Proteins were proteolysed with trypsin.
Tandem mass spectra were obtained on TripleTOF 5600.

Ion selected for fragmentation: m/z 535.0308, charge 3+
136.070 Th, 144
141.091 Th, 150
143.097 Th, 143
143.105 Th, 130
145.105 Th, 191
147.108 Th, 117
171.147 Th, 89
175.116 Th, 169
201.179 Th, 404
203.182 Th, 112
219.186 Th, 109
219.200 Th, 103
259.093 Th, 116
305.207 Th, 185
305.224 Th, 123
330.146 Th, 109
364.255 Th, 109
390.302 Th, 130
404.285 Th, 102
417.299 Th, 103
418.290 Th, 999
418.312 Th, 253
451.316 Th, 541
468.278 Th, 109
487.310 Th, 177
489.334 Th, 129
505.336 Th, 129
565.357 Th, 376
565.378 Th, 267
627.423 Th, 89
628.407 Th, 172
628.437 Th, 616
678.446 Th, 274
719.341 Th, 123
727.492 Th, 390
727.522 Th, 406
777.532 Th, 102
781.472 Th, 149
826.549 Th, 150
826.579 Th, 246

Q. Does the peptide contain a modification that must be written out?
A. Yes: an iTRAQ 8-plex tag on the N-terminus and an iTRAQ 8-plex tag on K9.

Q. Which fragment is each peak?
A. 451.316: y1 | 565.357: y2 | 678.446: y3 | 418.290: b1 | 628.437: b3 | 727.492: b4 | 826.579: b5 | 390.302: a1

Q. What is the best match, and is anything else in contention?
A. [iTRAQ8plex]-LPIVVVINK[iTRAQ8plex]
Reliability: high, 99%

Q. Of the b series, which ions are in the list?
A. b1, b3, b4 and b5.

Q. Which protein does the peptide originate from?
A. SNU114 homolog (Ahy_A01g001309, A0A445EN56), residues 272 to 280 (not unique: other genes encoding it, 1).

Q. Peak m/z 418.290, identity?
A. m/z 418.290 is identified as b1, representing the first residue (L), charge 1+.